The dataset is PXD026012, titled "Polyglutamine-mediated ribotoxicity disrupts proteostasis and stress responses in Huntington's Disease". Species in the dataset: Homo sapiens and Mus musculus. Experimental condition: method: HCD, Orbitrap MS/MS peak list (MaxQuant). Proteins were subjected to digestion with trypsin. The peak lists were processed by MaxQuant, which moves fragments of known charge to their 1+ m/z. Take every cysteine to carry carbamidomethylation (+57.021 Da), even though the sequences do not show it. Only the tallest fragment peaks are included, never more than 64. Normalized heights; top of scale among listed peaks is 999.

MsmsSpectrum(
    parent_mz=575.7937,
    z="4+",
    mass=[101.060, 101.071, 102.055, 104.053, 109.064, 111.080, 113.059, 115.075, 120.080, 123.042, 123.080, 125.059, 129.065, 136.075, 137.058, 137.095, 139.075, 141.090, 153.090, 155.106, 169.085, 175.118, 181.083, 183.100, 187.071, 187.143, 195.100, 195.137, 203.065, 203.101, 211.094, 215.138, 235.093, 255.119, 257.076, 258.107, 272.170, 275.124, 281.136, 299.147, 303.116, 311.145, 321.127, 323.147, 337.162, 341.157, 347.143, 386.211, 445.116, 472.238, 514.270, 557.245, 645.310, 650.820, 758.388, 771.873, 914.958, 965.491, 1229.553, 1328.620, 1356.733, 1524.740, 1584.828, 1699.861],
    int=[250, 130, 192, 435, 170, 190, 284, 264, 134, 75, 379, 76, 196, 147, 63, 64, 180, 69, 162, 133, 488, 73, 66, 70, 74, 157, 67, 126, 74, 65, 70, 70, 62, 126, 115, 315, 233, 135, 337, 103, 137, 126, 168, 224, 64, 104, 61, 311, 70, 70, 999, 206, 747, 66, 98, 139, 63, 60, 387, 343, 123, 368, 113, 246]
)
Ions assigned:
175.118 y1 +R
272.170 y2 +P
386.211 y3 +N
514.270 y4 +Q
645.310 y5 +M
758.388 y6 +I
1356.733 y11
1584.828 y13 +EV
1699.861 y14 +D
914.958 y15++ +E
965.491 y16++ +T
129.065 b2 +AG
258.107 b3 +E
472.238 b5 +LT
1229.553 b11
1328.620 b12 +V
771.873 b14++ +IT
1524.740 b14-H2O
101.071 a2
187.071 int GE
187.143 int LT-CO
215.138 int LT
102.055 imm(E)
104.053 imm(M)
Best match: AGELTEDEVERVITIMQNPR, probability 0.99
Modified residues: none | Molecular formula: C96H162N28O35S | Backbone bonds with an ion: 15 of 19 | Order taken from the database: A1-G2, E8-V9, E10-R11, I13-T14